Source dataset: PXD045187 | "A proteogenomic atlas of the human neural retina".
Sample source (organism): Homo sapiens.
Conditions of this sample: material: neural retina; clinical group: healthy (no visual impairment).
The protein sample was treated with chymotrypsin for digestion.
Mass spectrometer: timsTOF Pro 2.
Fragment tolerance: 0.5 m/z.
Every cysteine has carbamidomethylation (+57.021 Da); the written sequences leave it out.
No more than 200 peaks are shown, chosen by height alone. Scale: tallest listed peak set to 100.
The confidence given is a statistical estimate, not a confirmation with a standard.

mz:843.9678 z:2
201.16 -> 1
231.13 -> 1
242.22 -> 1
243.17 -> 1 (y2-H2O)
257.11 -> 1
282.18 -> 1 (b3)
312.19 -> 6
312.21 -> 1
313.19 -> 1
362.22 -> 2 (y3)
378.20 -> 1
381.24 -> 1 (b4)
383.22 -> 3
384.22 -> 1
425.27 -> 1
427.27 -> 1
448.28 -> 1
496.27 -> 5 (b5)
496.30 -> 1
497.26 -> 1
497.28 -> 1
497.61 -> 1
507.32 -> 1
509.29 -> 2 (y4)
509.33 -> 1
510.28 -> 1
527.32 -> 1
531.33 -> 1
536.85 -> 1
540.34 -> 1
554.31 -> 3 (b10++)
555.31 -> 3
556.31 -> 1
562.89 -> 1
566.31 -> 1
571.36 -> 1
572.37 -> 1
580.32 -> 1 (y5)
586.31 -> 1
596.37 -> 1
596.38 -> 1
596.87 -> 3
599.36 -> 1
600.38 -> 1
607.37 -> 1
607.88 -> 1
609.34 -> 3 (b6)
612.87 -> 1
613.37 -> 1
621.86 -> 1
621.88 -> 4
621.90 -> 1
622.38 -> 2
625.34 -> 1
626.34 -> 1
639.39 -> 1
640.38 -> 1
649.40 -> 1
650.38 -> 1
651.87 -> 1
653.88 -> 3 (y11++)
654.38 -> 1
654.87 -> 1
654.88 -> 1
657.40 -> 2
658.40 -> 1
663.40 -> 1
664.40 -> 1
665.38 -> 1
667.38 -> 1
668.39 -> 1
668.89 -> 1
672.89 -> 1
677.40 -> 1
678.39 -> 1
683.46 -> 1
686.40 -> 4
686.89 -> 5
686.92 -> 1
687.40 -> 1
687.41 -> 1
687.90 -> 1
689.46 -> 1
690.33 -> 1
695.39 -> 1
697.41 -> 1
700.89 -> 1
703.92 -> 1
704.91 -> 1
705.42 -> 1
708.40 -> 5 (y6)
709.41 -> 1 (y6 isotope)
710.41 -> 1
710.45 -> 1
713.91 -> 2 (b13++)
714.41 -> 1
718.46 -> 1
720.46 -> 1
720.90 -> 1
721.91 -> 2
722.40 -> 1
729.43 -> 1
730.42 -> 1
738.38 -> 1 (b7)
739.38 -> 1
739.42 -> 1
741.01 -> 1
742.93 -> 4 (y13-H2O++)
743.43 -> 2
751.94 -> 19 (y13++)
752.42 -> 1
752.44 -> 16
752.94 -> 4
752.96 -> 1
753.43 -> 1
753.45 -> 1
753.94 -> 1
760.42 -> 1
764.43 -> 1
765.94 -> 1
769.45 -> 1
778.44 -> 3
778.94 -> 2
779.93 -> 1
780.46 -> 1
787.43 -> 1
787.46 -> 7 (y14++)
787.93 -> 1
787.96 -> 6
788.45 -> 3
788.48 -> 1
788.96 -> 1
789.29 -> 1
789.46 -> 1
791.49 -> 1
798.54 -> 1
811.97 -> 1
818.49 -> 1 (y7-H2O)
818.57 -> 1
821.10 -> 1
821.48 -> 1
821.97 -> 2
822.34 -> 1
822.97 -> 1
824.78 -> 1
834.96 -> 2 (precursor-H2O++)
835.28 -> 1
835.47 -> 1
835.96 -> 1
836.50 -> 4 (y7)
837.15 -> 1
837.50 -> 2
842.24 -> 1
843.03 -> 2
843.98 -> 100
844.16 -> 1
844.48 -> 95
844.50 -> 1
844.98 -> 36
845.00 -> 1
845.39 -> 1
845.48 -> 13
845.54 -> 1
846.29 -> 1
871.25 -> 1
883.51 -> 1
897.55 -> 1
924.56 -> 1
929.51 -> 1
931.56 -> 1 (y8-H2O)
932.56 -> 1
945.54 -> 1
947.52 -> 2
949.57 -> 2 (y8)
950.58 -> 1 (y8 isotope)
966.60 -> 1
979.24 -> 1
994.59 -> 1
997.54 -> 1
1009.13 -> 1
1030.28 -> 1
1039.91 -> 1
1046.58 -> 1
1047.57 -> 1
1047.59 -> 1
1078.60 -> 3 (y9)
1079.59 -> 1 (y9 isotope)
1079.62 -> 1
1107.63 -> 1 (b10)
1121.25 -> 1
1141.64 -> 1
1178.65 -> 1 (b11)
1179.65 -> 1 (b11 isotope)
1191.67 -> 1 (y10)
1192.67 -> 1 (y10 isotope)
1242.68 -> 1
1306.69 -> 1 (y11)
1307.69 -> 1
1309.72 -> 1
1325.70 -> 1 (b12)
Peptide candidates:
1. (ac)-AAPVDLELKKAFTEL	99%
Mods: acetylation on the N-terminus
Mass error: -1.7 ppm
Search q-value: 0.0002
Species: Homo sapiens
Measured neutral mass: 1685.921 Da
Order not fixed by the main ion series: E14-L15